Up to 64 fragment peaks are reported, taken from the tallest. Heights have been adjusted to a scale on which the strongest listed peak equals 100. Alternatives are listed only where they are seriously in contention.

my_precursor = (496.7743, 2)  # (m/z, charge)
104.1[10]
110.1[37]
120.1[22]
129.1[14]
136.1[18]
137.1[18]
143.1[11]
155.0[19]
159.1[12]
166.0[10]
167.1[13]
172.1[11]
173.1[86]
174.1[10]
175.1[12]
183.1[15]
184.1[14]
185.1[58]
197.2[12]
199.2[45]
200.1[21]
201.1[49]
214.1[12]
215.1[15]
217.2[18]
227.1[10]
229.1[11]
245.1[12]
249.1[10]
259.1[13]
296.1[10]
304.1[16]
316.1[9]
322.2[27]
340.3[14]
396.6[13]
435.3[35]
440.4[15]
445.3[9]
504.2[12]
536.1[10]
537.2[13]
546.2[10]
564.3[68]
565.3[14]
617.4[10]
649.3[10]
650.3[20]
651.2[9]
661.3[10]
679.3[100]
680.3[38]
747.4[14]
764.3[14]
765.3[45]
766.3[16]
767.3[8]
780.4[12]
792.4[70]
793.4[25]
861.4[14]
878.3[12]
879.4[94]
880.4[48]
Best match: LSLDELHR[Label:13C(6)15N(4)]
Certainty: 99%
Mods: a heavy SILAC label on R8
Formula: C36[13C]6H71N9[15N]4O14
Theoretical neutral mass: 991.5326 Da
Error: +1.4 ppm
Explained intensity: 59%
Bond coverage: 7 of 7
Assigned peaks: y5 at 679.3 | y7 at 879.4 | a2 at 173.1 | y6 at 792.4 | y4 at 564.3 | y1 at 185.1 | b2 at 201.1 | y7 13C at 880.4 | y5 13C at 680.3 | imm(H) at 110.1 | y3 at 435.3 | y2 at 322.2 | y6 13C at 793.4 | y2-H2O at 304.1 | b2-H2O at 183.1 | y7++ at 440.4 | y4 13C at 565.3 | y7-H2O at 861.4 | y5++ at 340.3 | y1-H2O at 167.1 | b3-H2O at 296.1 | y4-H2O at 546.2 | y5-H2O at 661.3

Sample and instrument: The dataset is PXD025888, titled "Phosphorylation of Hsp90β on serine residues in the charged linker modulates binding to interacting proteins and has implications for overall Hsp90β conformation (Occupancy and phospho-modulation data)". Sample source (organism): Homo sapiens. MS/MS acquired on Orbitrap Fusion. MS2 resolution: low (0.5 m/z tolerance).